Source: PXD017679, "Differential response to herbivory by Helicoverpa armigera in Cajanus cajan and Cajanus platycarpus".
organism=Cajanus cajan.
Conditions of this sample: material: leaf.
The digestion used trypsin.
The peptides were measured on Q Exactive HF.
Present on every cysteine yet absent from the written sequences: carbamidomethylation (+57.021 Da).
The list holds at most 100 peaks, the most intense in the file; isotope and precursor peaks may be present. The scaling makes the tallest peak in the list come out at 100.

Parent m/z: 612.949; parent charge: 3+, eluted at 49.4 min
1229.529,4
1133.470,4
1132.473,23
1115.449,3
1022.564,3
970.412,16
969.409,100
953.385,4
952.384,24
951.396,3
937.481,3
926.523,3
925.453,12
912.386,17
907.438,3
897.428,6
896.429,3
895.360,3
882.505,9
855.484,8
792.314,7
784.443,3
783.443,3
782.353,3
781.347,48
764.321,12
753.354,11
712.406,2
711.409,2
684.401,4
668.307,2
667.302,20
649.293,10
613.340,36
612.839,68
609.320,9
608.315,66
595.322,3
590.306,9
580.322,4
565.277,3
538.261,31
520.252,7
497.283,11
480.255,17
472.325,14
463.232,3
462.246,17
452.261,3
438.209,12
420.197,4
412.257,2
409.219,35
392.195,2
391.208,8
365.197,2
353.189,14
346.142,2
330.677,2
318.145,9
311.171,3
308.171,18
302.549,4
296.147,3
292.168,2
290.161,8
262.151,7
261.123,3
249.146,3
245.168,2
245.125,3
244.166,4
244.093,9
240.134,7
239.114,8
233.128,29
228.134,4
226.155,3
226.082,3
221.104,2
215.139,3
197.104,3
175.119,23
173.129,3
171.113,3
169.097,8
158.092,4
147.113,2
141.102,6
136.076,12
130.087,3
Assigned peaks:
969.409  y8
608.315  b6
781.347  y6
409.219  b4
538.261  y4
952.384  y8-17
175.119  y1
1132.473  y9
667.302  y5
308.171  b3
480.255  b5
912.386  y7
462.246  b5-18
970.412  y8 13C
353.189  b7(2+)
136.076  immonium Y
438.209  int(HTAQ)
925.453  b9
764.321  y6-17
649.293  y5-18
609.320  b6 13C
318.145  int(PYG)
590.306  b6-18
244.093  int(NE)
239.114  int(HT)
391.208  b4-18
290.161  b3-18
262.151  y2
520.252  y4-18
158.092  y1-17
580.322  a6
953.385  y8-17 13C
1229.529  y10
1133.470  y9 13C
782.353  y6 13C
245.125  y2-17
261.123  y4-17(2+)
895.360  y7-17
171.113  b2
1115.449  y9-17
226.082  int(NE-18)
951.396  y8-18
452.261  a5
907.438  b9-18
463.232  b9(2+)
296.147  b6-17(2+)
668.307  y5 13C
221.104  int(HT-18)
392.195  y3-17
Call: AVHTAQPYGMNEEFSR
Certainty: 99%
Modifications: none
Explained intensity: 69%
Backbone bonds with an ion: 13 of 15
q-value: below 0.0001
Taxon: Cajanus cajan
Observed mass: 1835.825 Da